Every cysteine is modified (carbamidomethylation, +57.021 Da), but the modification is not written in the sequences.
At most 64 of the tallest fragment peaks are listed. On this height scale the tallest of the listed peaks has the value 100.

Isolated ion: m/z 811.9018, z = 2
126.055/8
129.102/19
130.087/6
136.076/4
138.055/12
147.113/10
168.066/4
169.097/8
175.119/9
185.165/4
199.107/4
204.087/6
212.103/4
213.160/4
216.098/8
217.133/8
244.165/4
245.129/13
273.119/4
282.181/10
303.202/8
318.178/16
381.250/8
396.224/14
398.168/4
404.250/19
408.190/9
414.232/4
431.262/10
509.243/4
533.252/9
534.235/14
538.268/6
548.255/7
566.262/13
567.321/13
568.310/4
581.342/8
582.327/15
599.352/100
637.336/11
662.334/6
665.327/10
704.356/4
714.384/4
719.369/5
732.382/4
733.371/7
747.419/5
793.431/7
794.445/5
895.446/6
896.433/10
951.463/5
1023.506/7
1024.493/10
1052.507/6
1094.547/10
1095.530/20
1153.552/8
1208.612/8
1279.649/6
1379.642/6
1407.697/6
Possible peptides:
1) SQGAALAQ(+0.98)YAKPTCR: 0.65
Fragment ions:
136.076  imm. Y
175.119  y1
216.098  b2
245.129  a3
273.119  b3
398.168  b5-NH3
533.252  y4
704.356  y13++
732.382  y6
895.446  y7
1024.493  y8
1095.530  y9
1208.612  y10
1279.649  y11
1407.697  y13

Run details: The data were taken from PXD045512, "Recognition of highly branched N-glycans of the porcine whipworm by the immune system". Material from Trichuris suis was analysed. Cleavage enzyme: trypsin. Data were collected on Q Exactive.